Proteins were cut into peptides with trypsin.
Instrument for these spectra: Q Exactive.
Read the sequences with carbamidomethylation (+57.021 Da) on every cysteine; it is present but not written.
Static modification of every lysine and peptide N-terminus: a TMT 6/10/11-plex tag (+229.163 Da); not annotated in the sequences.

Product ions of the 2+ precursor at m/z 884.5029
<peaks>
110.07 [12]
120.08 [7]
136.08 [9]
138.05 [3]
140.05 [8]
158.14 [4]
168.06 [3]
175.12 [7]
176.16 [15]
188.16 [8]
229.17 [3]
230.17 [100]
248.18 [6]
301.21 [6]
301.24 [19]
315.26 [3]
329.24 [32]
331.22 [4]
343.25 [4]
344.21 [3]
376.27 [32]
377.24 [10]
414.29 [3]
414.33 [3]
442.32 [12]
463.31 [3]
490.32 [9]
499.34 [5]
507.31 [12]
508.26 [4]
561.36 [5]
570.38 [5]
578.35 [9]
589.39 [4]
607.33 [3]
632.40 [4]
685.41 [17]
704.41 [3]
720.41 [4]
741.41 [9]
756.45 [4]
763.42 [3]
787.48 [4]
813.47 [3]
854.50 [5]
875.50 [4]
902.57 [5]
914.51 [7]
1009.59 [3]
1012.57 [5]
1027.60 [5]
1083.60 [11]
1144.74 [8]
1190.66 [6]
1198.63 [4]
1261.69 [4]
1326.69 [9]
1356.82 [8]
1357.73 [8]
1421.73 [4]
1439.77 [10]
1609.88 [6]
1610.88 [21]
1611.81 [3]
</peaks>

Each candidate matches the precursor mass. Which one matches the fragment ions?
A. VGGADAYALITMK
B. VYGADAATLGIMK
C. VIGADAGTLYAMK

Candidate C. Matches among the b and y ions: 5 for A, 5 for B and 21 for C.

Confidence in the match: secure
Assignments: 136.08 (imm Y), 230.17 (tag ion), 301.24 (a1), 329.24 (b1), 376.27 (y1), 414.33 (a2), 442.32 (b2), 499.34 (b3), 507.31 (y2), 570.38 (b4), 578.35 (y3), 685.41 (b5), 741.41 (y4), 756.45 (b6), 813.47 (b7), 854.50 (y5), 875.50 (p-H2O 2+), 914.51 (b8), 1009.59 (b9-H2O), 1012.57 (y7), 1027.60 (b9), 1083.60 (y8), 1190.66 (b10), 1198.63 (y9), 1261.69 (b11), 1326.69 (y11), 1439.77 (y12)